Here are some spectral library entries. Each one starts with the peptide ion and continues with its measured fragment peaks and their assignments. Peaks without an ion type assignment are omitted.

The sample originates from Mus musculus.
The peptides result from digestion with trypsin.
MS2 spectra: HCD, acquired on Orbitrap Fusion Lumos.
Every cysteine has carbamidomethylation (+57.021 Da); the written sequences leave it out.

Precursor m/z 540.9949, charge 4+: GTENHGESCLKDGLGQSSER
131.081	153 a2
141.065	72 b2-H2O
159.076	149 b2
175.118	223 y1
294.640	91 y5-H2O^2+
304.163	80 y2
391.193	326 y3
461.205	85 y4-NH3
478.226	1000 y4
589.261	131 y5-NH3
606.286	114 y5
646.282	156 y6-NH3
663.303	250 y6
668.302	88 y18^3+
693.294	120 b13^2+
693.793	176 b13^2+ iso1
725.287	89 b7
749.834	82 b14^2+
778.349	93 b15^2+
833.412	76 y8
948.434	96 y9
1085.435	117 b10
Conf.: 99%

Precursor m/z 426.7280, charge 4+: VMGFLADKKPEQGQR
120.080	579 immonium F
175.118	168 y1
203.121	194 a2
318.184	94 GFL internal
336.137	89 MGF internal
421.730	64 y7^2+
423.903	90 y11^3+
470.247	84 y4-H2O
485.775	134 y8^2+
488.257	103 y4
543.287	110 y9^2+
548.286	75 b5
578.808	215 y10^2+
617.302	60 y5
635.349	189 y11^2+
714.353	1000 y6
737.393	170 y13^2+
842.450	201 y7
970.554	55 y8
Conf.: 99%